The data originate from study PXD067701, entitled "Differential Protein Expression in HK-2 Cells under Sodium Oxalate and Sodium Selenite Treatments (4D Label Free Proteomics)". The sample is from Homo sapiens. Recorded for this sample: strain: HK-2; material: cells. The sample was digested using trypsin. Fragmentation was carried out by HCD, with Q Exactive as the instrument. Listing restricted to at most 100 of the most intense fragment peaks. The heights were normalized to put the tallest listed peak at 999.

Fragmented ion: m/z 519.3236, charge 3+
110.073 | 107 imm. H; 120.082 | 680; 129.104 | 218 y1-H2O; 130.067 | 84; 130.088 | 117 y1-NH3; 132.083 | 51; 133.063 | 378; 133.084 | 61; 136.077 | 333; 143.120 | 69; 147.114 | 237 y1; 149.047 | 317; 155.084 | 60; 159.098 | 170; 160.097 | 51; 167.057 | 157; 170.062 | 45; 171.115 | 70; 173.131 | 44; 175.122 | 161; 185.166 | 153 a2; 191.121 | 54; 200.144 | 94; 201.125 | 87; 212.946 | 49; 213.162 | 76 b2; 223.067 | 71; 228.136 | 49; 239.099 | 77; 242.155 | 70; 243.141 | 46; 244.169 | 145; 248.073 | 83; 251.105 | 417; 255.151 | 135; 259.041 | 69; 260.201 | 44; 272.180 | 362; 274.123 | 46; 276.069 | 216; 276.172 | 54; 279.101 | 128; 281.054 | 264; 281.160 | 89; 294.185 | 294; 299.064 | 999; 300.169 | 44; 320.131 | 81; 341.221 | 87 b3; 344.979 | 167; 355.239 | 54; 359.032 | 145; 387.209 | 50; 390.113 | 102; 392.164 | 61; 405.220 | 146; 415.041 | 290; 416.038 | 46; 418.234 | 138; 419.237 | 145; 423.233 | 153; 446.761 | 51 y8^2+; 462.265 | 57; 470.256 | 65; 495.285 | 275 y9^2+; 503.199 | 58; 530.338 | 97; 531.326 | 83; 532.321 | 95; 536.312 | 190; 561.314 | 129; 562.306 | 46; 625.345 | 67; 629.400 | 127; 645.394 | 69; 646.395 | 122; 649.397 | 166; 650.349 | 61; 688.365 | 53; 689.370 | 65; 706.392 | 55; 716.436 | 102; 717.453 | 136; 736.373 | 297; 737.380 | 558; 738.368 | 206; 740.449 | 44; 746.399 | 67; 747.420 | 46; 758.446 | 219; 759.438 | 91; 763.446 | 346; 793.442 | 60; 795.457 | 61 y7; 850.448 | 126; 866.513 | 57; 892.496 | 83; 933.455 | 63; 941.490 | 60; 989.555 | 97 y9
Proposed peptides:
  VLQLLPPGQVQVHK: 90%
PTMs: none
Elemental formula: C72H122N20O18
Calculated monoisotopic mass: 1554.9246 Da
Precursor mass error: +15.6 ppm
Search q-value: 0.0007
Protein's organism: Homo sapiens
Stretches of unproven order: V1-L2, G8-H13